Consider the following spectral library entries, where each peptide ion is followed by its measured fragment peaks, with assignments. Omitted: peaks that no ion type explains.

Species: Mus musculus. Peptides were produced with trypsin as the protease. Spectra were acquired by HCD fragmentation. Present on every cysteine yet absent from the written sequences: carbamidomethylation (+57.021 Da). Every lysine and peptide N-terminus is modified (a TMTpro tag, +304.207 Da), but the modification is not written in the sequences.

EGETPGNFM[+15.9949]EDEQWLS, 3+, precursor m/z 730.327
120.081	11	imm F
159.091	100	imm W
201.123	3	y2-H2O+
219.134	11	y2+
227.066	3	int(ED-H2O)
240.098	3	int(EQ-H2O)
245.077	4	int(ED)
258.108	4	int(EQ)
269.124	10	int(PGN)
272.176	5	int(WL-CO)
277.085	5	int(M[+15.9949]E)
300.170	3	int(WL)
373.135	4	int(DEQ)
392.111	4	int(M[+15.9949]ED)
434.257	9	b1+
491.279	5	b2+
521.154	3	int(M[+15.9949]EDE)
539.181	3	int(FM[+15.9949]ED)
563.228	3	int(PGNFM[+15.9949])
592.326	4	a3+
620.321	38	b3+
692.270	5	int(PGNFM[+15.9949]E)
693.374	9	a4+
703.358	13	b4-H2O+
721.369	89	b4+
875.442	9	b6+
971.477	3	b7-H2O+
972.462	3	b7-NH3+
989.486	20	b7+
1108.558	2	a8+
1119.533	2	b8-NH3+
1136.554	14	b8+
1283.592	6	b9+
1412.636	3	b10+
1656.703	3	b12+
Estimated probability: 99%

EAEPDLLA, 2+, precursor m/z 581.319
185.092	1	int(PD-CO)
199.180	2	int(LL-CO)
203.139	11	y2+
213.087	23	int(PD)
227.175	1	int(LL)
326.171	5	int(PDL)
434.257	7	b1+
505.294	7	b2+
606.342	3	a3+
616.326	1	b3-H2O+
634.335	50	b3+
828.406	5	b5-H2O+
846.414	100	b5+
931.506	4	a6+
941.490	1	b6-H2O+
959.498	42	b6+
Estimated probability: 99%

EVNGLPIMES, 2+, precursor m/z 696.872
183.149	27	int(LP-CO)
211.144	21	int(LP)
217.082	11	y2-H2O+
233.095	6	int(ME-CO)
235.093	3	y2+
261.090	17	int(ME)
305.214	1	intact tag
342.185	9	int(PIM)
348.122	5	y3-H2O+
366.133	6	y3+
406.263	1	a1+
434.258	7	b1+
471.227	9	int(PIME)
533.327	5	b2+
558.259	1	y5-H2O+
576.270	11	y5+
619.373	1	a3+
647.369	7	b3+
676.396	1	a4+
686.381	1	b4-H2O+
704.390	52	b4+
789.480	27	a5+
799.464	2	b5-H2O+
800.448	4	b5-NH3+
817.473	100	b5+
914.527	4	b6+
999.617	3	a7+
1010.585	1	b7-NH3+
1027.611	14	b7+
1158.653	2	b8+
Estimated probability: 99%

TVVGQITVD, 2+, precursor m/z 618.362
157.097	1	int(VG)
173.128	22	int(TV-CO)
183.113	1	int(TV-H2O)
186.087	21	int(GQ)
187.144	1	int(IT-CO)
197.128	13	int(IT-H2O)
201.123	14	int(TV)
215.139	5	int(IT)
233.113	10	y2+
285.156	6	int(VGQ)
305.214	1	intact tag
334.161	3	y3+
400.220	1	int(GQIT)
406.262	8	b1+
477.336	2	a2+
487.320	2	b2-H2O+
505.331	39	b2+
576.404	2	a3+
604.398	76	b3+
661.420	24	b4+
761.484	7	a5+
789.478	100	b5+
874.568	3	a6+
902.562	18	b6+
985.600	23	b7-H2O+
1003.610	10	b7+
Estimated probability: 99%